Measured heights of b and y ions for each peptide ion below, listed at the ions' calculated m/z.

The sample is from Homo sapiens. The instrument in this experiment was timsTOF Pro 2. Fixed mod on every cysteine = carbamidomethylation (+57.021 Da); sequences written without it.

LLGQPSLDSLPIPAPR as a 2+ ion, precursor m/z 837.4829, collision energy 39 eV
227.18:46 "b2"
272.17:44 "y2"
284.20:45 "b3"
412.26:100 "b4"
440.26:87 "y4"
509.31:14 "b5"
553.35:30 "y5"
596.34:40 "b6"
650.40:86 "y6"
709.42:29 "b7"
824.45:51 "b8"
850.51:39 "y8"
911.48:28 "b9"
965.54:6 "y9"
1024.57:18 "b10"
1078.63:35 "y10"
1165.66:7 "y11"
1234.70:7 "b12"
1262.71:24 "y12"
1447.79:33 "y14"

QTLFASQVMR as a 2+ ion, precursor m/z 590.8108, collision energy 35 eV
306.16:37 "y2"
343.20:43 "b3"
405.23:6 "y3"
533.29:6 "y4"
561.30:50 "b5"
620.32:51 "y5"
691.36:100 "y6"
838.42:71 "y7"
951.51:33 "y8"
1052.56:5 "y9"

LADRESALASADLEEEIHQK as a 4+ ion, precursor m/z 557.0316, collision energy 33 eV
300.16:59 "b3"
372.19:63 "b7++"
412.23:49 "y3"
428.73:100 "b8++"
570.78:63 "y9++"
654.36:49 "y5"
672.33:49 "b6"
743.37:75 "b7"
783.40:45 "y6"
927.49:65 "b9"
1025.53:57 "y8"
1200.59:47 "b12"

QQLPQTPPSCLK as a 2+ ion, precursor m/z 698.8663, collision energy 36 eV
257.12:100 "b2"
370.21:80 "b3"
420.23:68 "y3"
604.31:30 "y5"
696.37:54 "b6"
701.37:51 "y6"
802.41:70 "y7"
930.47:60 "y8"
1027.52:51 "y9"
1140.61:48 "y10"

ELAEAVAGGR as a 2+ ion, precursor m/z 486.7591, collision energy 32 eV
243.13:13 "b2"
289.16:13 "y3"
314.17:26 "b3"
360.20:63 "y4"
459.27:24 "y5"
514.25:14 "b5"
530.30:100 "y6"
659.35:21 "y7"
730.38:69 "y8"
843.47:17 "y9"

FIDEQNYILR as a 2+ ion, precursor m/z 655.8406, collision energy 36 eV
261.16:83 "b2"
401.29:72 "y3"
505.23:36 "b4"
564.35:85 "y4"
678.39:25 "y5"
747.33:47 "b6"
806.45:47 "y6"
935.49:100 "y7"
1050.52:69 "y8"
1163.61:45 "y9"